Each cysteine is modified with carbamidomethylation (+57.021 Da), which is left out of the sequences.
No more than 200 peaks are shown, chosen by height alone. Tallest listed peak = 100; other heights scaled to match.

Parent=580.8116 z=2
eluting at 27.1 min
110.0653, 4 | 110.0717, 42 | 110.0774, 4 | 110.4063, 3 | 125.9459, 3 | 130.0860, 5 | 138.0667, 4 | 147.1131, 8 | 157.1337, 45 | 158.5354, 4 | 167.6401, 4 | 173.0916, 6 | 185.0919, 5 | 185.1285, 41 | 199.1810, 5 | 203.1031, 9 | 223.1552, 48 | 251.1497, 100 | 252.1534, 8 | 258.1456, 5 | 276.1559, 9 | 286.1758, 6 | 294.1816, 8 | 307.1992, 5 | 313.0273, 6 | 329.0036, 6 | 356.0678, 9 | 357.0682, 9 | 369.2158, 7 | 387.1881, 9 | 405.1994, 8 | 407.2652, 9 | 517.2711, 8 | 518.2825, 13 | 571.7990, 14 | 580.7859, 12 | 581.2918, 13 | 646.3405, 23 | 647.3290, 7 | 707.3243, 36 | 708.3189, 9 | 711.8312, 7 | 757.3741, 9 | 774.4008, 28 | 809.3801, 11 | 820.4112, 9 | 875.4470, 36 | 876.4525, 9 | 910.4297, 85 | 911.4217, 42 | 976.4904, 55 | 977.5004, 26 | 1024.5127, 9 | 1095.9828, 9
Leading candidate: LATTQQLEEK (0.99)
Mods: none | Chemical formula: C49H85N13O19 | Calculated monoisotopic mass: 1159.6085 Da | Explained intensity: 37% | Backbone bonds with an ion: 8 of 9 | Protein match: Vacuolar protein sorting-associated protein 53 homolog (VPS53, Q5VIR6) | Location: 563-572 | Order not shown by the fragments: L1-A2
Annotated peaks:
* 976.4904 = y8
* 157.1337 = a2
* 185.1285 = b2
* 875.4470 = y7
* 774.4008 = y6
* 977.5004 = y8 isotope
* 646.3405 = y5
* 518.2825 = y4
* 387.1881 = y3-H2O
* 757.3741 = y6-NH3
* 276.1559 = y2
* 876.4525 = y7 isotope
* 147.1131 = y1
* 405.1994 = y3
* 369.2158 = b4-H2O
* 286.1758 = b3
* 258.1456 = y2-H2O
* 130.0860 = y1-NH3

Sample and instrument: organism=Homo sapiens. Fragmentation mode: HCD.